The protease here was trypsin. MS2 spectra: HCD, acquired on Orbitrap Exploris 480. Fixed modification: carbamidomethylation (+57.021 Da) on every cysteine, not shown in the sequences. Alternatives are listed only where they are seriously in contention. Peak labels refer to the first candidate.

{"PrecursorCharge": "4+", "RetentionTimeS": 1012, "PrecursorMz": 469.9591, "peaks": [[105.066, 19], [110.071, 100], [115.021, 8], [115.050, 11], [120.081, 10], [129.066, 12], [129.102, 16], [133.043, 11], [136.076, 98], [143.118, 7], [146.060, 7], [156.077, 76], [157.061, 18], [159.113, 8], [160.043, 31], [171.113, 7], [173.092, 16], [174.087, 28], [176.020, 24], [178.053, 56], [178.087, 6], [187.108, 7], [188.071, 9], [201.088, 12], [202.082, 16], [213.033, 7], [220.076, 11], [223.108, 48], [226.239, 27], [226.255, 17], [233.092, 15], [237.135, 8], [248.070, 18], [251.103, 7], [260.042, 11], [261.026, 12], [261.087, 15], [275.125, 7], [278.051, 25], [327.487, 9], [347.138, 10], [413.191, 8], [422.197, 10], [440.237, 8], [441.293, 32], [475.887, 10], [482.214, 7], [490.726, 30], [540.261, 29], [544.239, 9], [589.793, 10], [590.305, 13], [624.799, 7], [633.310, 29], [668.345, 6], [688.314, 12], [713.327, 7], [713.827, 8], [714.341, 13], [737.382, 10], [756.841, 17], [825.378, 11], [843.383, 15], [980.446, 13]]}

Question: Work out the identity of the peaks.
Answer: y1+ +H (156.077), y4+ +HNH (544.239), y6+ +GL (714.341), y7+ +E (843.383), y7++ (422.197), y8+ +H (980.446), y8++ (490.726), y8+++ (327.487), y9++ +V (540.261), y10++ +V (589.793), y11++ +S (633.310), y12++ +C (713.327), y12+++ (475.887), y13++ +S (756.841), b2+ +NS (202.082), y2-H2O+ (275.125), y7-H2O+ (825.378), y7-H2O++ (413.191), y8-NH3++ (482.214), y11-NH3++ (624.799), b3-H2O+ (347.138), a2+ (174.087), int GL-CO (143.118), int SV-CO (159.113), int GL (171.113), int SV (187.108), int SC-CO (220.076), int SY-CO (223.108), int SY-H2O (233.092), int VH (237.135), int SC (248.070), int SY (251.103), imm(H) (110.071), imm(C(cam)) (133.043), imm(Y) (136.076), y12++ M+1 (713.827)

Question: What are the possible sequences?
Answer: NSYSCSVVHEGLHNHH (very high)

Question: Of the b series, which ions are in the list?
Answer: b2.

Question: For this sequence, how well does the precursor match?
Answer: Computed m/z 469.9590, giving +0.1 ppm error.

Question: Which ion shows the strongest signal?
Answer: For m/z 110.071, the assignment is imm(H): the immonium ion of histidine.

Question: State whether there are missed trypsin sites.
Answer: Missed sites: 0.